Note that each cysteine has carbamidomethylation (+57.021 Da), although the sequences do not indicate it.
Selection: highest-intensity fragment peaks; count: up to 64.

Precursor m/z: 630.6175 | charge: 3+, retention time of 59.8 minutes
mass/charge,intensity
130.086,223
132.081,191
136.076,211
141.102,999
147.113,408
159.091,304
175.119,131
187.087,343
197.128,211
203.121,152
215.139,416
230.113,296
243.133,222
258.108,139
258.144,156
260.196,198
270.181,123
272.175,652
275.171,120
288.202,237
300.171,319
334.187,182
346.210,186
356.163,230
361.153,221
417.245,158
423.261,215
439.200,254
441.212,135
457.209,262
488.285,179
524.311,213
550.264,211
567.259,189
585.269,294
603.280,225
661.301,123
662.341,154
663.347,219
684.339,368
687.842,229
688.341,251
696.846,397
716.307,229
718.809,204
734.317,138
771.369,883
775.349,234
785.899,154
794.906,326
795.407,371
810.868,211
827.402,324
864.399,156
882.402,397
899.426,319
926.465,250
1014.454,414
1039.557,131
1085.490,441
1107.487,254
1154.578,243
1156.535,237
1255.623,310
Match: ELMTQMAADQSCTYIK (confidence 99%)
Formula: C78H128N20O28S3
Monoisotopic mass: 1888.8369 Da
Share of listed intensity explained: 41%
Bond coverage: 12 of 15
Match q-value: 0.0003
Measured neutral mass: 1888.831 Da
Order not fixed by the main ion series: E1-L2, M3-Q5
Assignments: 130.086 [y1-NH3], 136.076 [Y immonium], 147.113 [y1], 215.139 [a2], 243.133 [b2], 258.108 [AAD internal], 260.196 [y2], 356.163 [b3-H2O], 361.153 [MTQ internal], 423.261 [y3], 441.212 [y7-H2O++], 457.209 [b4-H2O], 524.311 [y4], 585.269 [b5-H2O], 603.280 [b5], 684.339 [y5], 716.307 [b6-H2O], 734.317 [b6], 771.369 [y6], 882.402 [y7-NH3], 899.426 [y7], 1014.454 [y8], 1085.490 [y9], 1156.535 [y10]

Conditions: In terms of species, the sample is from Segatella baroniae B14. Recorded for this sample: strain: B14; material: cells; medium: M2-B. Proteins were cut into peptides with trypsin. Fragmentation by HCD; spectra measured on Q Exactive HF.